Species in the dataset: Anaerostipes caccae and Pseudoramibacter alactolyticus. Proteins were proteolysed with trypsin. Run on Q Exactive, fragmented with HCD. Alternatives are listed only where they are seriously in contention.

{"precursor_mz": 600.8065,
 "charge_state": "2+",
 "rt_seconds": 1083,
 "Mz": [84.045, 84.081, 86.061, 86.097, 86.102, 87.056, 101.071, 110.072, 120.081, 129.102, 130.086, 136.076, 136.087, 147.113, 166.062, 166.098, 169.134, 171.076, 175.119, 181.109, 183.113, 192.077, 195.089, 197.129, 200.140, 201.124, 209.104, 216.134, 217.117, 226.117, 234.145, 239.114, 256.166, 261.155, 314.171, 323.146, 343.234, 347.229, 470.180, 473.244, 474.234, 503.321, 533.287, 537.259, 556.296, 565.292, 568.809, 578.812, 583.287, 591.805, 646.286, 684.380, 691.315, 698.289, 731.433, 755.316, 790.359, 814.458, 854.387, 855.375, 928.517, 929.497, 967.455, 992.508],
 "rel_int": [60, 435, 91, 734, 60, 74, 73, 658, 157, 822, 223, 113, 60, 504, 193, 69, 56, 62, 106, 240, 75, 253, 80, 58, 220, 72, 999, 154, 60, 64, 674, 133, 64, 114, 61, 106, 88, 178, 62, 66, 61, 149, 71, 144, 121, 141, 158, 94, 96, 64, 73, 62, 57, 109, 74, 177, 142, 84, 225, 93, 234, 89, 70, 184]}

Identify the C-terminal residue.
Lysine (K).

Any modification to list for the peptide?
Yes - oxidation on M4.

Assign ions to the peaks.
| m/z | ion |
|---|---|
| 84.045 | imm. E-H2O |
| 84.081 | imm. K-NH3 |
| 86.097 | imm. L/I |
| 87.056 | imm. N |
| 110.072 | imm. H |
| 129.102 | y1-H2O |
| 130.086 | y1-NH3 |
| 147.113 | y1 |
| 181.109 | a2 |
| 183.113 | internal IS-H2O |
| 201.124 | internal IS |
| 209.104 | b2 |
| 216.134 | y2-H2O |
| 217.117 | y2-NH3 |
| 234.145 | y2 |
| 256.166 | internal VGV |
| 323.146 | b3 |
| 347.229 | y3 |
| 470.180 | b4 |
| 503.321 | y5 |
| 533.287 | y10-CH4SO 2+ |
| 565.292 | y10 2+ |
| 568.809 | p-CH4SO 2+ |
| 591.805 | p-H2O 2+ |
| 691.315 | b7-CH4SO |
| 698.289 | b6 |
| 731.433 | y7 |
| 755.316 | b7 |
| 854.387 | b8 |
| 928.517 | y9-CH4SO |
| 967.455 | b9 |
| 992.508 | y9 |

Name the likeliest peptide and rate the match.
1) AHNM[+15.9949]EVGVISK [99%]